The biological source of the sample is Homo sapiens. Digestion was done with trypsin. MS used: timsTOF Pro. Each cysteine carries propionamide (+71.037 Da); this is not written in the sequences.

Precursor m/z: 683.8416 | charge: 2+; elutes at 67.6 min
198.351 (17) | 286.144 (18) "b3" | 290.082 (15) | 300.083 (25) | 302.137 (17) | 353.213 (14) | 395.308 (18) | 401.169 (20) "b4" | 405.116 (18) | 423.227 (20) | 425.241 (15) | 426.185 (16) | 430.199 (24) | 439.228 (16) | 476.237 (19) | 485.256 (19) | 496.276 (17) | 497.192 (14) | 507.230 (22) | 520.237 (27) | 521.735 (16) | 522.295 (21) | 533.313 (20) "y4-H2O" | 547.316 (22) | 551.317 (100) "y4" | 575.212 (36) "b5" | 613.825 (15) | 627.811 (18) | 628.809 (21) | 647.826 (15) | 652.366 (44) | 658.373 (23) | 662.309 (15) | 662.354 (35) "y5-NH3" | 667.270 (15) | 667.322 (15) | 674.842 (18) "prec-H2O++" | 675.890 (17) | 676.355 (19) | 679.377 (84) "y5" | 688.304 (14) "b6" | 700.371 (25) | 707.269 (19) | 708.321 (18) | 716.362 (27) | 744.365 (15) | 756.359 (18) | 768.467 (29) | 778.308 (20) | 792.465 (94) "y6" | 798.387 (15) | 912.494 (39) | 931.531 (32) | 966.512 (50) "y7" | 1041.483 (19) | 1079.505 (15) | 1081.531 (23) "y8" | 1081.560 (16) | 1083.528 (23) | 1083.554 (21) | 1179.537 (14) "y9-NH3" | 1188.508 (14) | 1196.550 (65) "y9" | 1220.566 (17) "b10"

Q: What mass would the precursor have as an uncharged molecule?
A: It comes to 1365.669 Da, via (m/z − 1.00728) × 2.

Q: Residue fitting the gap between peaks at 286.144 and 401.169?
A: A difference of 115.025 is observed; it matches aspartate (D), residue mass 115.027.

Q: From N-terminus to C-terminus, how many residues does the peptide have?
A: Residues: 11.

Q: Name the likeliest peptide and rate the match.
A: GLDDCLQQYIK - 0.99

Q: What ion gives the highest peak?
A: m/z 551.317 is identified as y4, representing the last 4 residues (QYIK), charge 1+.

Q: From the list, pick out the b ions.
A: b3, b4, b5, b6 and b10.